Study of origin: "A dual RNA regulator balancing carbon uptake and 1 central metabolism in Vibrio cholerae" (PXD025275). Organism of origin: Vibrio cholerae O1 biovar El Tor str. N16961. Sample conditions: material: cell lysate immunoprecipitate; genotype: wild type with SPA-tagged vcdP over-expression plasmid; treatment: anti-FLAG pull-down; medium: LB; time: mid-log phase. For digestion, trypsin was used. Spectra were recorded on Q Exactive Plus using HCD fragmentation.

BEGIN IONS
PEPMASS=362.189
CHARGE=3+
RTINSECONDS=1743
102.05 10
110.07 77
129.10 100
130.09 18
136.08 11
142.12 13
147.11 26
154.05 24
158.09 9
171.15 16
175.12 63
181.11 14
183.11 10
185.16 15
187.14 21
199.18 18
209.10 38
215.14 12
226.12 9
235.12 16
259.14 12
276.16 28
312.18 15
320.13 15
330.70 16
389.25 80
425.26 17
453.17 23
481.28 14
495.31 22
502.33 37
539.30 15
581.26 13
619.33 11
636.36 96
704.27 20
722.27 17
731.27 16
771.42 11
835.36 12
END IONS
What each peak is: H immonium at 110.07 | y1-NH3 at 158.09 | y1 at 175.12 | a2 at 187.14 | b2 at 215.14 | y2 at 312.18 | y3 at 425.26 | y4 at 539.30 | y5-NH3 at 619.33 | y5 at 636.36
Interpretation: LTSM[+15.9949]PNLHR 99%
Chemical formula: C45H77N15O14S
Intensity explained: 33%
Bonds covered: 6 of 8
Taxon: Vibrio cholerae
Order not shown by the fragments: L1-T2, S3-M4